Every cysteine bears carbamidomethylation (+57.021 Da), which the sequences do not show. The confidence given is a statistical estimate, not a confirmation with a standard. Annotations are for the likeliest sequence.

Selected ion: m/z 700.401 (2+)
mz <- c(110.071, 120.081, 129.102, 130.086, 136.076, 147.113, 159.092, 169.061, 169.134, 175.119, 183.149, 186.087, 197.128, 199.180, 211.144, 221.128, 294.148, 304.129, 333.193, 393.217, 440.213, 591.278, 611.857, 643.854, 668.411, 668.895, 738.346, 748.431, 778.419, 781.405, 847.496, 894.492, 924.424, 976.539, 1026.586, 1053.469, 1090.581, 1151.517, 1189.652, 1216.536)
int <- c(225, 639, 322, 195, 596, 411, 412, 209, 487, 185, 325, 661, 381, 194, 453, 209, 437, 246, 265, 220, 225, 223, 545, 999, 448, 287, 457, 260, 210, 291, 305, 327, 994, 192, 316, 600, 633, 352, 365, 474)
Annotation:
y1: 147.113
y2: 294.148
y3: 393.217
y6: 748.431
y7: 847.496
y8: 976.539
y9: 1090.581
y10: 1189.652
y11++: 643.854
b2: 211.144
b7: 781.405
b8: 894.492
y1-H2O: 129.102
y1-NH3: 130.086
y9-CH4SO: 1026.586
y11-CH4SO++: 611.857
a2: 183.149
int PVNE: 440.213
Peptide: IPVNEVELLVM(ox)K (confidence 99%)
Modified residues: oxidation on M11 | Monoisotopic mass: 1398.7792 Da | Matched intensity: 44% | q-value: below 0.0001 | Neutral mass: 1398.787 Da | Order not fixed by the main ion series: none

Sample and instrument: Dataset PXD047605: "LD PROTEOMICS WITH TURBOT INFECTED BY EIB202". The sample was sourced from Scophthalmus maximus. The sample: material: liver lipid droplets; time: 48 hours post-injection; treatment: PBS injection (control). Proteins were subjected to digestion with trypsin. The fragmentation method was HCD, and the measurements were made on Q Exactive HF.